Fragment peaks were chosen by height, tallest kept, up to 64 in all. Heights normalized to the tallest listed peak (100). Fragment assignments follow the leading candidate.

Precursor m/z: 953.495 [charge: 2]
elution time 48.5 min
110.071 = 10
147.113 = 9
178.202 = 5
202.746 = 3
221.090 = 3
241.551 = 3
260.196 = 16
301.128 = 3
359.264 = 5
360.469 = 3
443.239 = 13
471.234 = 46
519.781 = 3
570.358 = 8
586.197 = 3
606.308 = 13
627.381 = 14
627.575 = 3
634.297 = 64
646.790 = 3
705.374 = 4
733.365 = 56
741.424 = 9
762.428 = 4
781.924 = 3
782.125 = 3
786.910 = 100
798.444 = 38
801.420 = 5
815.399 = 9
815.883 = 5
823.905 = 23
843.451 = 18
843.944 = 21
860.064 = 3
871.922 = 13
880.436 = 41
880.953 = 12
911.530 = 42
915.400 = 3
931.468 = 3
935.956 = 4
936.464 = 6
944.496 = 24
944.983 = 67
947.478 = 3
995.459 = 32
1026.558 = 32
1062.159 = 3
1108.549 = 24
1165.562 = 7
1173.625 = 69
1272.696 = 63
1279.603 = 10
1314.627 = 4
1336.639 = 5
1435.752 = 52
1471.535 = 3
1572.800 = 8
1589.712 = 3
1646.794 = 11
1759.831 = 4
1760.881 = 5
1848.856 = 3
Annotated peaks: 110.071 (imm(H)), 147.113 (y_1), 221.090 (b_2), 260.196 (y_2), 301.128 (internal HY), 359.264 (y_3), 443.239 (a_4), 471.234 (b_4), 570.358 (y_5), 627.381 (y_6), 634.297 (b_5), 705.374 (a_6), 733.365 (b_6), 741.424 (y_7), 786.910 (y_14^2), 798.444 (y_8), 823.905 (b_15^2), 843.451 (y_15^2), 871.922 (b_16-17^2), 880.436 (b_7), 911.530 (y_9), 944.496 (parent-18^2), 944.983 (parent-17^2), 995.459 (b_8), 1026.558 (y_10), 1108.549 (b_9), 1165.562 (b_10), 1173.625 (y_11), 1272.696 (y_12), 1279.603 (b_11), 1336.639 (b_12), 1435.752 (y_13), 1572.800 (y_14), 1646.794 (b_15)
Candidate peptides:
1. GYIHYVFDLGNGPNVIK	99%
Calculated mass: 1904.9785 Da
Share of listed intensity explained: 86%
Order not shown by the fragments: G1-Y2, P13-N14

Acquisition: The sample: run type: standard. Fragmentation mode: HCD. These are synthetic peptides, not a digest.